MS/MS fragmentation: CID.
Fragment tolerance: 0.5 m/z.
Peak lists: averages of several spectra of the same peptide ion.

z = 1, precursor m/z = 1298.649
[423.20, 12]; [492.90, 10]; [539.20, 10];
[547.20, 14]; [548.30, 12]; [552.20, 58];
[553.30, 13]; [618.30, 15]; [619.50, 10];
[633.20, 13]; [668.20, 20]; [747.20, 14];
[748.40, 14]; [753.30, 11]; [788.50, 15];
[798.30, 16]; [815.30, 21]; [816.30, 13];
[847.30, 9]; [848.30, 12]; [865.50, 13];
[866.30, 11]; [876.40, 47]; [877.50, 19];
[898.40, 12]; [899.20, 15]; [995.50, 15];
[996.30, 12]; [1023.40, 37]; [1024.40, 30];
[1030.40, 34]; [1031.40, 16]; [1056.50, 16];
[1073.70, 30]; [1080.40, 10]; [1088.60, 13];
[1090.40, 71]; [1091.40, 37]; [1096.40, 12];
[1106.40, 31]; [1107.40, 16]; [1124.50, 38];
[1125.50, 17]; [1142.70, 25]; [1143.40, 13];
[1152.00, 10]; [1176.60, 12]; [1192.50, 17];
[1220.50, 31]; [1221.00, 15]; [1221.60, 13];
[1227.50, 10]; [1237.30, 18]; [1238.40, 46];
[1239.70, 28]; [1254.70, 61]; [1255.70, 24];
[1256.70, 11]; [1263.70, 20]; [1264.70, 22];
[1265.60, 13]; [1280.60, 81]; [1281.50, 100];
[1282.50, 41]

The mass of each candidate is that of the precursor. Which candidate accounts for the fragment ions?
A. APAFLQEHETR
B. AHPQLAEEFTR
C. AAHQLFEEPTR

B: AHPQLAEEFTR.

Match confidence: 0.99
Explained peaks: 423.20: y3; 547.20: b5; 552.20: y4; 553.30: y4 iso1; 618.30: b6; 876.40: b8; 877.50: b8 iso1; 995.50: a9; 1023.40: b9; 1024.40: b9 iso1; 1090.40: y9; 1091.40: y9 iso1; 1106.40: b10-H2O; 1107.40: b10-H2O iso1; 1124.50: b10; 1125.50: b10 iso1; 1227.50: y10; 1280.60: p-H2O